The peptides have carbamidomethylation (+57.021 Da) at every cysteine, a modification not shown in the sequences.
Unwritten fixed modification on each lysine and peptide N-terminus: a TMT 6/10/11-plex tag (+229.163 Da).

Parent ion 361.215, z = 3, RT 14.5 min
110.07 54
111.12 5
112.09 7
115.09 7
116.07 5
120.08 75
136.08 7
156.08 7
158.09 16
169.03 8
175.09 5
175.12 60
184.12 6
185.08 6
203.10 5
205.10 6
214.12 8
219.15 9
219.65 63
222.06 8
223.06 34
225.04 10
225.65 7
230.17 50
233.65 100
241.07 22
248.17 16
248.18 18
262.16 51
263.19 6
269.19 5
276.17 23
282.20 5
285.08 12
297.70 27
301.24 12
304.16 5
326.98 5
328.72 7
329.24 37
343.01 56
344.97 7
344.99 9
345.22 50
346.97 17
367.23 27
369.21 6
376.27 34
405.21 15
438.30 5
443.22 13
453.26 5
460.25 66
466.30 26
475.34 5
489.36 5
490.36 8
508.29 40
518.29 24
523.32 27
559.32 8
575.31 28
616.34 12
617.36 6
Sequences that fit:
* VHGVDGLR (prob. 0.99)
PTMs: only the fixed ones
Calculated monoisotopic mass: 1080.6243 Da
Protein's organism: Oceanidesulfovibrio marinus
Precursor neutral mass: 1080.623 Da
Assignments: b2++ at 233.65, y4 at 460.25, y1 at 175.12, imm H at 110.07, b3++ at 262.16, y3 at 345.22, whole tag at 230.17, b1 at 329.24, b3 at 523.32, b2 at 466.30, y1-NH3 at 158.09, y4-NH3 at 443.22, y6 at 616.34, a1 at 301.24, y5 at 559.32, imm R-NH3 at 112.09, b5++ at 369.21, a2 at 438.30

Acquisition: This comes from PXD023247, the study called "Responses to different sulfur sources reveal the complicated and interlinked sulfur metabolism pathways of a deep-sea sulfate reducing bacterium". This one is from Oceanidesulfovibrio marinus. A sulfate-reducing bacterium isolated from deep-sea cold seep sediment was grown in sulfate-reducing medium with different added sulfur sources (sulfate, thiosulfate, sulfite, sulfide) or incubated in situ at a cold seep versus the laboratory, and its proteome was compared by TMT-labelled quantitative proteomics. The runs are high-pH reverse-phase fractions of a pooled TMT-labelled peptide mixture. The sample: run type: fraction series; strain: CS1; material: cells. Proteolysis was carried out with trypsin. Measured on Q Exactive Plus (HCD).